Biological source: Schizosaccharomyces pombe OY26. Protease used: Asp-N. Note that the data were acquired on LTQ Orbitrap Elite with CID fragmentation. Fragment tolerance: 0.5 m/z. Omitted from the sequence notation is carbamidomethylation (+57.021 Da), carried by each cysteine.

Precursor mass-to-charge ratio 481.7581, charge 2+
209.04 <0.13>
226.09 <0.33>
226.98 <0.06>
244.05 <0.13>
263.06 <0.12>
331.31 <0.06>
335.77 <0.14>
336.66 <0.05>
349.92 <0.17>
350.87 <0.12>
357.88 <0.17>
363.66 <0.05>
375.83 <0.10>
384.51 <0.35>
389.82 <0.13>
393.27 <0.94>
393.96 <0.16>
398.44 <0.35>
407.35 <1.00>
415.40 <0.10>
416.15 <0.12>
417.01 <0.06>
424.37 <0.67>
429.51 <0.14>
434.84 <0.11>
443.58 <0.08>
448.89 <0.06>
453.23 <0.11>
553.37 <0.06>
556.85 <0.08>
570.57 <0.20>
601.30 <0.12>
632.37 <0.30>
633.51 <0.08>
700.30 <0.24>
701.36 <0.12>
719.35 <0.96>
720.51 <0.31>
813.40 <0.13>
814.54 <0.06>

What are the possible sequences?
DKSNRVIM
Estimated confidence: 0.99

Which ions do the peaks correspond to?
b7^2 (407.35); y6 (719.35); y7^2 (424.37); b2-H2O (226.09); y6 M+1 (720.51); y5 (632.37); b6 (700.30); b7 (813.40); b2 (244.05); y2 (263.06); b5 (601.30); y5 M+1 (633.51); b7 M+1 (814.54)

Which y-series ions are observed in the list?
y2, y5, y6 and y7.